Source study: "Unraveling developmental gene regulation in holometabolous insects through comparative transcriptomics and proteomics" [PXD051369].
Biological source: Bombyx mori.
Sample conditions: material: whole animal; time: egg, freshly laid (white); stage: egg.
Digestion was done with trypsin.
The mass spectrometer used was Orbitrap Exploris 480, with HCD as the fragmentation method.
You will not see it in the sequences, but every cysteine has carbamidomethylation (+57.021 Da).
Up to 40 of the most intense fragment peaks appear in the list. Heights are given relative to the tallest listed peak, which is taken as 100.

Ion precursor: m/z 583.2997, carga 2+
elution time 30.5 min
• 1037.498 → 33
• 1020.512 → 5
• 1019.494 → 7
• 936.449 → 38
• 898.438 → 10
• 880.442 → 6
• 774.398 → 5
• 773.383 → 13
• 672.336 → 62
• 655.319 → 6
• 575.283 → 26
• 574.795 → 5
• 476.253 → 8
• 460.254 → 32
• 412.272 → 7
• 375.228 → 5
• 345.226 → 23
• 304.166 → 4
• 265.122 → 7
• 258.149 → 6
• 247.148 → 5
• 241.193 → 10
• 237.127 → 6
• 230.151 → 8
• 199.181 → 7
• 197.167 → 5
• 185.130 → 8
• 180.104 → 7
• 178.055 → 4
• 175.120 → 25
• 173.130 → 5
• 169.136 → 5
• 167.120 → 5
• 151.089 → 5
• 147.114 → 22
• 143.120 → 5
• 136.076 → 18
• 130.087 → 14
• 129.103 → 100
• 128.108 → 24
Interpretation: KTYTPN[+0.9840]DVAR (secure, 99%)
Calculated monoisotopic mass: 1164.5775 Da
Share of listed intensity explained: 51%
Order taken from the database: V8-A9
Peak annotations: 672.336 is y6; 936.449 is y8; 1037.498 is y9; 460.254 is y4; 575.283 is y5; 175.120 is y1; 345.226 is y3; 136.076 is imm. Y; 773.383 is y7; 230.151 is b2; 476.253 is b4-H2O; 265.122 is int TY; 1019.494 is y9-H2O; 237.127 is int TY-CO